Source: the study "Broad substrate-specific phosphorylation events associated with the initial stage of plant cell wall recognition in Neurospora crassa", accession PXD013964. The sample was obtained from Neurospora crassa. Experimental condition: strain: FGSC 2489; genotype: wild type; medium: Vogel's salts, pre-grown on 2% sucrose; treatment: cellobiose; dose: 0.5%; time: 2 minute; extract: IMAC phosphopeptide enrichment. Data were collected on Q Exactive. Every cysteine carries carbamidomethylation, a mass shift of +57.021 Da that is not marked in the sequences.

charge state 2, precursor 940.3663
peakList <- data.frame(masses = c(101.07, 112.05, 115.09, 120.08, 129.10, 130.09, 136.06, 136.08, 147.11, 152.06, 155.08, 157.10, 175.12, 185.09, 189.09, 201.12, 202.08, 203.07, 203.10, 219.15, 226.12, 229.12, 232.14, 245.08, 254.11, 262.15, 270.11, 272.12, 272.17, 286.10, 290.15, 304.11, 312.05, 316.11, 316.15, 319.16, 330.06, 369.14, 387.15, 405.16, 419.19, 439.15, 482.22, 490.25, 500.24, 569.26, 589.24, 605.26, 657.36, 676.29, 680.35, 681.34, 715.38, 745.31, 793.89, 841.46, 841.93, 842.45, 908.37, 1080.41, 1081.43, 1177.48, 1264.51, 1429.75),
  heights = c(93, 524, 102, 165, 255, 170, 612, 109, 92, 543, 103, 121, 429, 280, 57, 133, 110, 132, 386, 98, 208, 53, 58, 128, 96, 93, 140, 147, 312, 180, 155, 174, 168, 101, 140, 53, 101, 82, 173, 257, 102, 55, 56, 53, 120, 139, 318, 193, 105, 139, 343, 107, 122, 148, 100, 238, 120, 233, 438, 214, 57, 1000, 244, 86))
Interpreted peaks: 175.12 = y_1 +R; 419.19 = y_3 +ED; 676.29 = y_6 +AGE; 203.10 = b_2 +TT; 405.16 = b_4 +SD; 745.31 = y_7-H3PO4; 908.37 = y_8-H3PO4; 1080.41 = y_10-H3PO4; 589.24 = y_11-H3PO4++; 1264.51 = y_12-H3PO4; 185.09 = b_2-H2O; 272.12 = b_3-H2O; 387.15 = b_4-H2O; 500.24 = b_5-H2O; 1177.48 = b_12-H3PO4; 155.08 = int. PG; 189.09 = int. TS; 201.12 = int. LS; 203.07 = int. SD; 229.12 = int. DL; 245.08 = int. ED; 270.11 = int. PGD; 286.10 = int. TSD-H2O; 304.11 = int. TSD; 316.11 = int. GEE; 316.15 = int. SDL; 136.08 = Y immonium; 1081.43 = y_10-H3PO4 isotope
Call: TTSDLSPGDYS[Phospho]AGEEDR
Confidence: very strong, 99%
Formula: C72H111N20O37P | Error: +1.3 ppm | Intensity explained: 49%